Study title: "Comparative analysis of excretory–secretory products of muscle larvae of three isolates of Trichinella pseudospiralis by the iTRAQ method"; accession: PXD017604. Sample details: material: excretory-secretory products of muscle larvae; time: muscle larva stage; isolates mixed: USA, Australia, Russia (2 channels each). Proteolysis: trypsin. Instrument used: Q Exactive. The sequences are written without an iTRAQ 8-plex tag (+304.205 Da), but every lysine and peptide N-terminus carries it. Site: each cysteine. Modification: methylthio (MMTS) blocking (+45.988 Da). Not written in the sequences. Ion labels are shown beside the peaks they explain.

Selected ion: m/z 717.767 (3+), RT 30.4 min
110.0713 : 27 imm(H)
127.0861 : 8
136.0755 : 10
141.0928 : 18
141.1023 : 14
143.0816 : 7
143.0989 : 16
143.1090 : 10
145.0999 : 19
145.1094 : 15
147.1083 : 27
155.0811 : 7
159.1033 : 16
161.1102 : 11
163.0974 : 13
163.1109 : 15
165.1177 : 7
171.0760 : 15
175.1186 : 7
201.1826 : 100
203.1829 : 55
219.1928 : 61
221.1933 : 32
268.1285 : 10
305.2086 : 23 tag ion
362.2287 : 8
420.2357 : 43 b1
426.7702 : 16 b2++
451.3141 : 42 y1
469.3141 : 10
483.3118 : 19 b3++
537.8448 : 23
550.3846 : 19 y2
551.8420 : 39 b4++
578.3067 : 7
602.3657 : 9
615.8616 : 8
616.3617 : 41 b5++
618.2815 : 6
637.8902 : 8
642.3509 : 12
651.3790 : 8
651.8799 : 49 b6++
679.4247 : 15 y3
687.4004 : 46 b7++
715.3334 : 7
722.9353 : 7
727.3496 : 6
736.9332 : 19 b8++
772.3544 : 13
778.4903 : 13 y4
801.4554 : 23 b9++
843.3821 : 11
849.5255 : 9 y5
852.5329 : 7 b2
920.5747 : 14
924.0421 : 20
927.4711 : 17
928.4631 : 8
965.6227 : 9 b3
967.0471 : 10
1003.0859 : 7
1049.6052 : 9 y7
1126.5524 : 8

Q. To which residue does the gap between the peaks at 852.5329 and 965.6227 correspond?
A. Taking the difference yields 113.0898, in agreement with leucine or isoleucine (L/I), residue mass 113.0841.

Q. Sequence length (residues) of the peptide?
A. 11 amino acid residues.

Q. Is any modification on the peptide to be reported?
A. No, there is none to report.

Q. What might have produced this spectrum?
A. {"DKLHEAAVEVK": "99%"}

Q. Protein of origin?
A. ADP-ribose pyrophosphatase, mitochondrial (NUDT9, A0A0V1ID06), residues 453 to 463 (shared; other genes: 1).

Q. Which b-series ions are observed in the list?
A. b1, b2, b3, b4, b5, b6, b7, b8 and b9.

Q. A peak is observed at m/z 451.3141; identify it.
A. The annotation at m/z 451.3141 is y1, which stands for the last residue (K), charge 1+.